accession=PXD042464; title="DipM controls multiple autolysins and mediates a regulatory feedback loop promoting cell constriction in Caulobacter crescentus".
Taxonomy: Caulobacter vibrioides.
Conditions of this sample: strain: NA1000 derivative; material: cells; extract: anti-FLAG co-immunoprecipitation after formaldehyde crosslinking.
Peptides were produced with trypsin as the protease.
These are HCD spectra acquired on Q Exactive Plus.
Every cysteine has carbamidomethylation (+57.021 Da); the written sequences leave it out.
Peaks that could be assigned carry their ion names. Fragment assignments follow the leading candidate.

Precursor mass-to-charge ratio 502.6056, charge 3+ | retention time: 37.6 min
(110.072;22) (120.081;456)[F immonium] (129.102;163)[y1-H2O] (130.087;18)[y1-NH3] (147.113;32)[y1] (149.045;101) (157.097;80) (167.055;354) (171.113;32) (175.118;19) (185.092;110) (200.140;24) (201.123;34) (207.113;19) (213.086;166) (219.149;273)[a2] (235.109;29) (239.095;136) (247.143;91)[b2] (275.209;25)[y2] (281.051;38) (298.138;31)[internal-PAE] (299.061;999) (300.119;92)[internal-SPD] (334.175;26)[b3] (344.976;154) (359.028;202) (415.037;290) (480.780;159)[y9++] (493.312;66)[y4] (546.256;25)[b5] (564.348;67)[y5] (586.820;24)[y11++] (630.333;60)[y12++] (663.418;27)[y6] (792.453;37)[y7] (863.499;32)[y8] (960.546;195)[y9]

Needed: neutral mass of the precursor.
The value is 1504.795 Da, the product of (m/z − 1.00728) and 3.

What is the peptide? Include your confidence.
VFSPDPAEVAFAKK
Estimated confidence: 99%
Also possible: none found

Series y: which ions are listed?
y1, y2, y4, y5, y6, y7, y8, y9, y11 and y12.

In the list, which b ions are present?
b2, b3 and b5.